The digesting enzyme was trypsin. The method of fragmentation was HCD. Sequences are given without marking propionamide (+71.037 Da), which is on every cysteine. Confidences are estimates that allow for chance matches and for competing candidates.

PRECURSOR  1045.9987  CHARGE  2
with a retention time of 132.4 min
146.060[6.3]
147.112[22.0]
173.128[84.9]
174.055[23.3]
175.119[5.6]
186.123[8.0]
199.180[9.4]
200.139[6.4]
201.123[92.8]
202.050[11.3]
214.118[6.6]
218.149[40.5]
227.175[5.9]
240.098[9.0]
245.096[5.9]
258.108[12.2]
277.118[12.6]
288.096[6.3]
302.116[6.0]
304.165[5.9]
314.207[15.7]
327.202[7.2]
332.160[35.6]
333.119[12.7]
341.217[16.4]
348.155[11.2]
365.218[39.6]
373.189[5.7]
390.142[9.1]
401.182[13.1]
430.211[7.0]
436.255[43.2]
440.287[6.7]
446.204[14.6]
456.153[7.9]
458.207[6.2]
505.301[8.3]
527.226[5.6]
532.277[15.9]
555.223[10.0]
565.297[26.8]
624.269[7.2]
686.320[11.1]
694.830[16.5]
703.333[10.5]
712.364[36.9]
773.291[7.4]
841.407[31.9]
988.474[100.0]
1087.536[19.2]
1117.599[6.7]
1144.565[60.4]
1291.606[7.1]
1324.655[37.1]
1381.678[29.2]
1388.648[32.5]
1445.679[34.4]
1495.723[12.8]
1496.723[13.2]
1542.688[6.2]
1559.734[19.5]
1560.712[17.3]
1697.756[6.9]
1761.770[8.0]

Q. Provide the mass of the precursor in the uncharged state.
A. Result 2089.983 Da; calc: (m/z − 1.00728) × 2.

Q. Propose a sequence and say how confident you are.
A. TVIW(diox)NGPM(ox)GVFEFEAFAK (prob. 85%)

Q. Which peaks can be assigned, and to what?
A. 147.112 (y1) | 173.128 (a2) | 200.139 (y2-H2O) | 201.123 (b2) | 218.149 (y2) | 245.096 (int PM(ox)) | 277.118 (int FE) | 302.116 (int GPM(ox)) | 304.165 (int GVF) | 314.207 (b3) | 332.160 (int IW(diox)) | 333.119 (int W(diox)N) | 348.155 (int FEA) | 365.218 (y3) | 390.142 (int W(diox)NG) | 401.182 (int PM(ox)GV) | 436.255 (y4) | 446.204 (int IW(diox)N) | 532.277 (b4) | 565.297 (y5) | 686.320 (b6-NH3) | 694.830 (y12²⁺) | 703.333 (b6) | 712.364 (y6) | 841.407 (y7) | 988.474 (y8) | 1087.536 (y9) | 1144.565 (y10) | 1291.606 (y11) | 1324.655 (y12-CH4SO) | 1381.678 (y13-CH4SO) | 1388.648 (y12) | 1445.679 (y13) | 1495.723 (y14-CH4SO) | 1496.723 (y14-CH4SO iso1) | 1542.688 (y14-NH3)

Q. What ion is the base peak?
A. m/z 988.474 is due to y8, that is, the last 8 residues (FEFEAFAK), charge 1+.